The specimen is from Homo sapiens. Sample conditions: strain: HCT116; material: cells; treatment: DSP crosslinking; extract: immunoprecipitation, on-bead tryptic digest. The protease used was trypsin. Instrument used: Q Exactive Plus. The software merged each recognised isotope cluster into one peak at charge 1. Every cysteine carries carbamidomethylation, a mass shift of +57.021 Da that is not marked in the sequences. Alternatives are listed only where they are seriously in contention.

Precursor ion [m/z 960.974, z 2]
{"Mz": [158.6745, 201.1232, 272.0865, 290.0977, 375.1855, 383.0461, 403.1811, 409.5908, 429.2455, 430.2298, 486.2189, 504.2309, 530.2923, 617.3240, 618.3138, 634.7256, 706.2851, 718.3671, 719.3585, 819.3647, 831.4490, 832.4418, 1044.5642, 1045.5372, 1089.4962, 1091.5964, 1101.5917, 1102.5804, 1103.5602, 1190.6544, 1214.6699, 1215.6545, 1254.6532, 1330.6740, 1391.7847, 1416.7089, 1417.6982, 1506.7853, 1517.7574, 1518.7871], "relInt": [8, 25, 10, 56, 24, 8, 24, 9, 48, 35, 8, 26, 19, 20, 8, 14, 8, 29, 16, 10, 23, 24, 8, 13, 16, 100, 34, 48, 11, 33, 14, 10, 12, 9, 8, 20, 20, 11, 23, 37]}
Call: SSDITSDLGN[+0.9840]VLTSTPNAK
Reliability: low, 60%
Next best: none of these, low, 40%
Precursor neutral mass: 1919.933 Da
Ions assigned:
- 201.12: y2-NH3
- 272.09: b3-H2O
- 290.10: b3
- 375.19: a4
- 403.18: b4
- 429.25: y4
- 486.22: b5-H2O
- 504.23: b5
- 530.29: y5
- 617.32: y6
- 706.29: b7
- 718.37: y7
- 819.36: b8
- 831.45: y8
- 1045.54: y10
- 1102.58: y11
- 1215.65: y12
- 1330.67: y13
- 1417.70: y14
- 1518.79: y15